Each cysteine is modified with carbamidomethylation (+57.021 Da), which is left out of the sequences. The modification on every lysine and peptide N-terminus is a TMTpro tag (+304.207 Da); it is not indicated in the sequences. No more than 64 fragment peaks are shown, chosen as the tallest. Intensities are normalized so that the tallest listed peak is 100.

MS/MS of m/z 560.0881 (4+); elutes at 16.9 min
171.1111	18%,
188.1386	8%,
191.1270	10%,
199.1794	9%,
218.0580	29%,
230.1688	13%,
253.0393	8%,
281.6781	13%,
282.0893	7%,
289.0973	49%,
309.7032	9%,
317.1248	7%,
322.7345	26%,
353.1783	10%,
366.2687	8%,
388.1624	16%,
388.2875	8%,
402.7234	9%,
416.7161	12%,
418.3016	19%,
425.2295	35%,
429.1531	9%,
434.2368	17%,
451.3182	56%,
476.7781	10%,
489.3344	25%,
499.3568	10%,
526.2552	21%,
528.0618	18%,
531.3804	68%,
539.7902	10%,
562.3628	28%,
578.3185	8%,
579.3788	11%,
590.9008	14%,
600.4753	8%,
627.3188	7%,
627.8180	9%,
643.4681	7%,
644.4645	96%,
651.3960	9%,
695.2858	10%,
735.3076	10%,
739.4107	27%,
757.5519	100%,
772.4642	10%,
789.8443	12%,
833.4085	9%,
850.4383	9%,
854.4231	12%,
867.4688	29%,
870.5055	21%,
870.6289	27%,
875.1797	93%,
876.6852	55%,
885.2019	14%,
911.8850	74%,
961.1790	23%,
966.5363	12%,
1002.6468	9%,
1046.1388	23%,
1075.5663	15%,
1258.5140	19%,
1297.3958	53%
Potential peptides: {"LLLLLLGCAVQCQK": 0.99}
PTMs: only the fixed ones | Elemental formula: C88[13C]14H179N21[15N]4O25S2 | Monoisotopic mass: 2236.3296 Da | Share of listed intensity explained: 39% | Taxon: Homo sapiens
Fragment annotation: 281.68 [y2-NH3 2+], 289.10 [GCA internal], 388.16 [VQC internal], 418.30 [b1], 434.24 [y4 2+], 451.32 [y1], 531.38 [b2], 579.38 [y2], 627.82 [y8 2+], 644.46 [b3], 739.41 [y3], 757.55 [b4], 850.44 [y4-NH3], 867.47 [y4], 870.63 [b5], 966.54 [y5]

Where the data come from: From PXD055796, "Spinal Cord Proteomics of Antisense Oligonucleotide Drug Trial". This sample is of Homo sapiens origin. Sample conditions: run type: fraction series; material: spinal cord tissue; extract: high-pH reversed-phase peptide fraction; fraction: 86. The protease here was trypsin. Instrument: Orbitrap Astral, HCD.